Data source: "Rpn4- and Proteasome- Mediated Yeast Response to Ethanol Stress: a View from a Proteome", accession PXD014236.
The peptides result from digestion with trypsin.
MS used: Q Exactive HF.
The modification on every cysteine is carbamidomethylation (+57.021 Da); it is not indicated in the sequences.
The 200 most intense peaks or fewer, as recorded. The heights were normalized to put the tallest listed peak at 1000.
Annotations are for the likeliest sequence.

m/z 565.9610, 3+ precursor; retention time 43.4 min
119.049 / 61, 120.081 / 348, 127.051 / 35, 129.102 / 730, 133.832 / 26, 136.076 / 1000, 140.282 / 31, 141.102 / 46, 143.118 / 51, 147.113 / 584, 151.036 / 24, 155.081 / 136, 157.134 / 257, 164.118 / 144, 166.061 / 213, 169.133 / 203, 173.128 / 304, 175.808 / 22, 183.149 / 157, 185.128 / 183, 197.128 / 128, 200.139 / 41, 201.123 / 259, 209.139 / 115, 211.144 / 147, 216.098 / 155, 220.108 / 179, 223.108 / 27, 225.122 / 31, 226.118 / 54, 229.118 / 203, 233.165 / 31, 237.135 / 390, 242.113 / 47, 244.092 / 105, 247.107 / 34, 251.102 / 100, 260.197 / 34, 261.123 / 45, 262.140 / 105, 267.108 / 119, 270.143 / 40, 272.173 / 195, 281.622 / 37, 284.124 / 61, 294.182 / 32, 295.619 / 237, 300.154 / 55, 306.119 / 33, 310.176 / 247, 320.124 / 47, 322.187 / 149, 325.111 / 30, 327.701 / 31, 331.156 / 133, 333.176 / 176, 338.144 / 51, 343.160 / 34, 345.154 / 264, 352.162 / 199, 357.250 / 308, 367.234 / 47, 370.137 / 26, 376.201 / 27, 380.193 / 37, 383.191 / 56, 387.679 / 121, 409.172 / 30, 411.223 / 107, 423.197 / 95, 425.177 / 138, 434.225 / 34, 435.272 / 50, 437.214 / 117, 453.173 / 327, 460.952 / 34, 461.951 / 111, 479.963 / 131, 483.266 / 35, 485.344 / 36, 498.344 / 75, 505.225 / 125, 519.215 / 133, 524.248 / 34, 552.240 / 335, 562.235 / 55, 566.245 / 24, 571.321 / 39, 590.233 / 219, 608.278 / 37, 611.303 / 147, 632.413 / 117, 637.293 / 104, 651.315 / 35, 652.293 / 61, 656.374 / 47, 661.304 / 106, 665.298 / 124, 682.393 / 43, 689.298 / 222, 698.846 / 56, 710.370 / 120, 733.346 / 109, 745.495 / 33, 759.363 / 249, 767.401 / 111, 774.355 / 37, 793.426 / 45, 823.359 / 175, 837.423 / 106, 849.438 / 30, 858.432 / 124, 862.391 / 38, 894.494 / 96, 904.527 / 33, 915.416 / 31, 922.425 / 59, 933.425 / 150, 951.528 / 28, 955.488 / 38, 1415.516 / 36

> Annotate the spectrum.
mz,ion
147.113,y1 +K
310.176,y2 +Y
411.223,y3 +T
611.303,y5 +EA
710.370,y6 +V
894.494,y8 +AI
237.135,b2 +VH
352.162,b3 +D
423.197,b4 +A
552.240,b5 +E
689.298,b6 +H
345.154,b6^2
437.214,b8^2 +IA
129.102,y1-H2O
209.139,a2
524.248,a5
661.304,a6
300.154,internal-VEA
322.187,internal-HIA
338.144,internal-AEH
380.193,internal-EHI
435.272,internal-HIAI
453.173,internal-HDAE
136.076,immonium Y

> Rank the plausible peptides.
VHDAEHIAIVEATYK (confident)